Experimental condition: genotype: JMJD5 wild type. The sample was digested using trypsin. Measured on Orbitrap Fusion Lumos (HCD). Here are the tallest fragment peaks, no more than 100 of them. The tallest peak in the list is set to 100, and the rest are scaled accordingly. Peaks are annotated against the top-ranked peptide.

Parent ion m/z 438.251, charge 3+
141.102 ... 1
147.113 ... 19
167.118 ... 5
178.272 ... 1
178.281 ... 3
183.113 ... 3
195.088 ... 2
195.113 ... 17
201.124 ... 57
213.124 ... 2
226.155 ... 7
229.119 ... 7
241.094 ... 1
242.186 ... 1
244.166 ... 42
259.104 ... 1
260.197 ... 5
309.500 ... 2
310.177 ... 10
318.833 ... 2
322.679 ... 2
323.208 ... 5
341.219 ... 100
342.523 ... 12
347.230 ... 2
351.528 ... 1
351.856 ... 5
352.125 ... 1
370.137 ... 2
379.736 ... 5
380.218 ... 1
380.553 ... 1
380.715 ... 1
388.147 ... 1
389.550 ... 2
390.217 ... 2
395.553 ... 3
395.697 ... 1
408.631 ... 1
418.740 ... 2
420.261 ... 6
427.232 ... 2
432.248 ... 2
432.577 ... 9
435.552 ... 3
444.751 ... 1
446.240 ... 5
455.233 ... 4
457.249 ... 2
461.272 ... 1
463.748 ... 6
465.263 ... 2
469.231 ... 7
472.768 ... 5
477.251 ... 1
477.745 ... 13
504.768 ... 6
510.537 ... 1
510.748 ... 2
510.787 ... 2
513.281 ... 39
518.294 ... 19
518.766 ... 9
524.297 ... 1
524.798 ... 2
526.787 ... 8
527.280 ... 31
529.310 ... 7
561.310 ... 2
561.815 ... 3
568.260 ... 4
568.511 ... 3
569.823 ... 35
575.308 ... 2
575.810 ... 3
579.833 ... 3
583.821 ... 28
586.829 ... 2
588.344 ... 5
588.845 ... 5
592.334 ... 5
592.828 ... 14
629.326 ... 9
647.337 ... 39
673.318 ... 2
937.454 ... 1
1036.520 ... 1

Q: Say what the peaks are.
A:
ion	m/z
y1	147.113
y2	260.197
y9^2	588.344
b2	195.088
b5^2	322.679
b7^2	477.745
b8^2	527.280
b9^2	583.821
y2-18	242.186
y9-17^2	579.833
b6-17^2	395.697
b7-17	937.454
b7-17^2	469.231
b8-17	1036.520
b8-17^2	518.766
b9-17^2	575.308
prec-18^3	432.248
prec-17^3	432.577
b9-17^2+i	575.810
y9^2+i	588.845

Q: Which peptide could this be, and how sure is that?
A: HGHRRYFVLK
P(correct): 98%
Also possible: none found

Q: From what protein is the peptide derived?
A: Insulin receptor substrate 4 (IRS4, O14654, Homo sapiens), residues 90 to 99 (not unique: other genes encoding it, 1).

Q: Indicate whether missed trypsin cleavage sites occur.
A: 2 (after R4 and R5).

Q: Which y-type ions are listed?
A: y1, y2 and y9.